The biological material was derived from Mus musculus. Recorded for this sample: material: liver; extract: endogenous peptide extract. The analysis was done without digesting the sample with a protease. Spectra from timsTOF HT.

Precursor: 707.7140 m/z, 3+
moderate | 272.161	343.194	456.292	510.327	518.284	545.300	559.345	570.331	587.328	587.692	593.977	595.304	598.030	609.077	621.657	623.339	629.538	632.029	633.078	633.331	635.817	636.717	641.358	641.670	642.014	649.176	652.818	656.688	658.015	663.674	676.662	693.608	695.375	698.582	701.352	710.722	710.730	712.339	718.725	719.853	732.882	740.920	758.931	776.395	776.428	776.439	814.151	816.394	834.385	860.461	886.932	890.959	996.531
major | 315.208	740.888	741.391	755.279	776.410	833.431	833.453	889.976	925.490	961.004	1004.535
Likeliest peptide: LSAALNAPIQRTDFGIFRM (secure)
Mods: none | Precursor mass error: +0.0 ppm | Explained intensity: 43% | Backbone bonds with an ion: 9 of 18 | Organism: Mus musculus | Measured neutral mass: 2120.120 Da | Residues the ladder does not order: P8-I9, Q10-F14, G15-M19
Annotated peaks:
961.004: y17++
833.431: y14++
776.410: y13++
925.490: y16++
889.976: y15++
741.391: b14-NH3++
740.888: y12++
1004.535: y18++
635.817: y10++
272.161: b3
623.339: y5
641.358: b7
343.194: b4
570.331: b6